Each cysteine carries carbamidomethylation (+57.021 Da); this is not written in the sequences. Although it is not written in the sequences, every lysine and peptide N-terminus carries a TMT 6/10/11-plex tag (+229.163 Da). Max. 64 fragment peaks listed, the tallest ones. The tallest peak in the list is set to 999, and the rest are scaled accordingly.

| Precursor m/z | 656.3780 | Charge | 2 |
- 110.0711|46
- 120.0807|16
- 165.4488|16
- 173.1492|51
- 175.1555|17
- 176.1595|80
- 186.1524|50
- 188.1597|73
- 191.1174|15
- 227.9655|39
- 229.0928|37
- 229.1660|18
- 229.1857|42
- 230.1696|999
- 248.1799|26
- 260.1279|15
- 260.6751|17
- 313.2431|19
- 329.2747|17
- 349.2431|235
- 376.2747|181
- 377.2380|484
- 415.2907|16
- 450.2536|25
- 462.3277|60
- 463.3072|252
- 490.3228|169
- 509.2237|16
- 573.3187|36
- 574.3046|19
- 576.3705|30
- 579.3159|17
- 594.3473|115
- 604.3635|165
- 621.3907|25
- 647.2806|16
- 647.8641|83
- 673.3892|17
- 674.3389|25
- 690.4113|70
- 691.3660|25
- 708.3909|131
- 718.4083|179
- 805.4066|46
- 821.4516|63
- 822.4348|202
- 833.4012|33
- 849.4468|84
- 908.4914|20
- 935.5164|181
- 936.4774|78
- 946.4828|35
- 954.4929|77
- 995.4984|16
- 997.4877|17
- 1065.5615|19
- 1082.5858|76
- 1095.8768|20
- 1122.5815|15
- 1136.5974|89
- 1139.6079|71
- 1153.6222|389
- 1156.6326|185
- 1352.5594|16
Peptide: FINNMSK (almost certain)
PTMs: only the fixed ones | Chemical formula: C53[13C]8H100N12[15N]2O15S | Calculated monoisotopic mass: 1310.7422 Da | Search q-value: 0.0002 | Protein: DNA topoisomerase 2 (Top2, P15348) | Order not shown by the fragments: none
Fragment matches:
mz,ion
120.08,immonium F
229.09,internal-NN
230.17,intact tag
349.24,a1+
376.27,y1+
377.24,b1+
462.33,a2+
463.31,y2+
490.32,b2+
576.37,a3+
594.35,y3+
604.36,b3+
647.86,parent-NH3++
690.41,a4+
691.37,y4-NH3+
708.39,y4+
718.41,b4+
805.41,y5-NH3+
821.45,a5+
822.43,y5+
849.45,b5+
935.52,y6+
936.48,b6+

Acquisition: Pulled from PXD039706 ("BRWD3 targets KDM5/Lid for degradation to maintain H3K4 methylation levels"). The specimen is from Drosophila melanogaster. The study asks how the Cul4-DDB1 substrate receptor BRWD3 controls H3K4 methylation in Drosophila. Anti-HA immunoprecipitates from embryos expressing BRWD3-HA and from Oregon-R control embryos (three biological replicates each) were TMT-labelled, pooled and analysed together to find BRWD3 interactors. Recorded for this sample: material: embryos; time: 18-24 h after egg laying; extract: anti-HA immunoprecipitation; mixed conditions: BRWD3-HA IP and Oregon-R control IP, 3 replicates each. Proteolytic enzyme: trypsin. Precursors were fragmented using HCD; instrument: Orbitrap Fusion.